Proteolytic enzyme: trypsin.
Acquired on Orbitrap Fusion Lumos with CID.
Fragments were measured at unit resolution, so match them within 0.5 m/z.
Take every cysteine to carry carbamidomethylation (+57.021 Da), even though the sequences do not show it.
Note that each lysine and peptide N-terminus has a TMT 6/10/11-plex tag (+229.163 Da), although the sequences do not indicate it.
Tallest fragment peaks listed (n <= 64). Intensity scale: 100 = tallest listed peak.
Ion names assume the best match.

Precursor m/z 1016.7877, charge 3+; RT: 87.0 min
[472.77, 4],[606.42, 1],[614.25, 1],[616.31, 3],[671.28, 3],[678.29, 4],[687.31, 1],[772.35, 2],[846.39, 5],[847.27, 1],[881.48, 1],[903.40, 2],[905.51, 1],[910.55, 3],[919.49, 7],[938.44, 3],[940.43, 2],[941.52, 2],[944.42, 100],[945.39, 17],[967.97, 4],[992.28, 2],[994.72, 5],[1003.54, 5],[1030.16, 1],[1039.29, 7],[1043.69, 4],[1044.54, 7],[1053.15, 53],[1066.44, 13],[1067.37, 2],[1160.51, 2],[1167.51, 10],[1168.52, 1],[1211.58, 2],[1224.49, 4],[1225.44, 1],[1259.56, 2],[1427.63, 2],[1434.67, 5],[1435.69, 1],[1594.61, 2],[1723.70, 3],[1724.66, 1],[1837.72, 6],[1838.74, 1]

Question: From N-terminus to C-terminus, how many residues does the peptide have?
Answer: The peptide has 25 residues.

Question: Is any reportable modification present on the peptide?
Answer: No reportable modification.

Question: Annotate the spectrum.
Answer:
m/z 616.31: y5
m/z 687.31: y6
m/z 944.42: y8
m/z 472.77: y8^2
m/z 1211.58: y11
m/z 678.29: b3
m/z 846.39: b5
m/z 903.40: b6
m/z 1066.44: b7
m/z 1167.51: b8
m/z 1224.49: b9
m/z 1434.67: b11
m/z 1594.61: b12
m/z 1723.70: b13
m/z 1837.72: b14
m/z 919.49: b14^2
m/z 967.97: b15^2
m/z 1003.54: b16^2
m/z 1053.15: b17^2
m/z 910.55: b14-H2O^2
m/z 945.39: y8 iso1
m/z 1067.37: b7 iso1
m/z 1168.52: b8 iso1
m/z 1225.44: b9 iso1
m/z 1435.69: b11 iso1
m/z 1724.66: b13 iso1
m/z 1838.74: b14 iso1

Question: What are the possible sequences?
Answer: CQCPAGYTGPLCENPAVPCAPSPCR
Estimated probability: 0.99
Lower-ranked matches: nothing close

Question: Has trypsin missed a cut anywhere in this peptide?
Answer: None.

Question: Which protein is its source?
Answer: Neurogenic locus notch homolog protein 3 (NOTCH3, Q9UM47), residues 183 to 207.

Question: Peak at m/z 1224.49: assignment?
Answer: The peak at m/z 1224.49 is assigned to b9, which represents the first 9 residues (CQCPAGYTG), charge 1+.